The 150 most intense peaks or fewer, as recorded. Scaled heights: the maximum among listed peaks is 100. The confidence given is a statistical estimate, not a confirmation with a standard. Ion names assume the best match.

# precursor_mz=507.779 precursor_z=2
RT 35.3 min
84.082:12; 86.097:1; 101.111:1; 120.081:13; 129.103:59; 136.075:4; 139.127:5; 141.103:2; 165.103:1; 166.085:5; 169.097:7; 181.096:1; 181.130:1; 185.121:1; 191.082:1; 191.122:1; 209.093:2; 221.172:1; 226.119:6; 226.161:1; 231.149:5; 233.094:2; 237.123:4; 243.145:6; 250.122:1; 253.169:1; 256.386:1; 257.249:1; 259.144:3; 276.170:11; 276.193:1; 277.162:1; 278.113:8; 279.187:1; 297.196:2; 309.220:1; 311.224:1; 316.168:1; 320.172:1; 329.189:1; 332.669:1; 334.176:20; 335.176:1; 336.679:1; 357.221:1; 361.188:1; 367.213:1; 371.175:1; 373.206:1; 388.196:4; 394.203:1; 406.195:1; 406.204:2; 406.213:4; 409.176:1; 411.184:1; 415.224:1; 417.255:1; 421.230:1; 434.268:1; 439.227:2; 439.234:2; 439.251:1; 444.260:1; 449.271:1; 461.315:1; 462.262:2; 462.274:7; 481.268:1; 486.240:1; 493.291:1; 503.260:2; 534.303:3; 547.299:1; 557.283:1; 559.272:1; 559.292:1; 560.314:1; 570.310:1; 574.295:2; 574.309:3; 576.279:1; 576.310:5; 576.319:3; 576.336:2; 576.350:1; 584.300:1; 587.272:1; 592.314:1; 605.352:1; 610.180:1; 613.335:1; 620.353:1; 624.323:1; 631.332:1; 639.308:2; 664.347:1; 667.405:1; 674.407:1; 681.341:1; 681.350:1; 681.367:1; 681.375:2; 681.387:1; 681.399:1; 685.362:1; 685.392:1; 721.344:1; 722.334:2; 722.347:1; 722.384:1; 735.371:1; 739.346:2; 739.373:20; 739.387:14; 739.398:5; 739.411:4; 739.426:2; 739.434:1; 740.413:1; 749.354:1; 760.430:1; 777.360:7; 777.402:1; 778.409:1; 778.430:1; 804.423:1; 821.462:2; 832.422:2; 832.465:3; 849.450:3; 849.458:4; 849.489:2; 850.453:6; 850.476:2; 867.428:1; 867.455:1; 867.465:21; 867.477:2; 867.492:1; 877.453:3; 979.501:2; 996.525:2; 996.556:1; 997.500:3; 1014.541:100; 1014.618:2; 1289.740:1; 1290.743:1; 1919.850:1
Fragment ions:
- imm(K-NH3), 84.082
- imm(F), 120.081
- imm(Y), 136.075
- y1, 166.085
- y2, 237.123
- b2-NH3, 259.144
- b2, 276.170
- y3, 334.176
- y3 isotope, 335.176
- b3-H2O, 421.230
- b3, 439.234
- y4-H2O, 444.260
- y4, 462.274
- internal YNKP, 503.260
- internal KYNK, 534.303
- y5-NH3, 559.292
- y5, 576.310
- b5-NH3, 664.347
- b5, 681.375
- y6, 739.373
- b6, 778.430
- a7, 821.462
- b7-NH3, 832.422
- b7, 849.458
- y7-NH3, 850.453
- y7, 867.477
- parent, 1014.541
Interpretation: FKYNKPAF
Estimated confidence: near certain
Formula: C51H71N11O11 | Observed mass: 1013.543 Da | Order not shown by the fragments: none

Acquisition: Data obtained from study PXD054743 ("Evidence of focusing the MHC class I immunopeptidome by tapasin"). Sample organism: Homo sapiens. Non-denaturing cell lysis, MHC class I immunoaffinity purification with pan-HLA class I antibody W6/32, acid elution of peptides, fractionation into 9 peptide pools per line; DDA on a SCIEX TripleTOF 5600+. Conditions of this sample: strain: LCL 721.220; material: B-lymphoblast cell line; genotype: HLA-B*44:02 with tapasin; extract: MHC class I immunoaffinity purified peptides, acid eluted; fraction: 5. No protease was used to prepare these peptides. Analysis was carried out on TripleTOF 5600.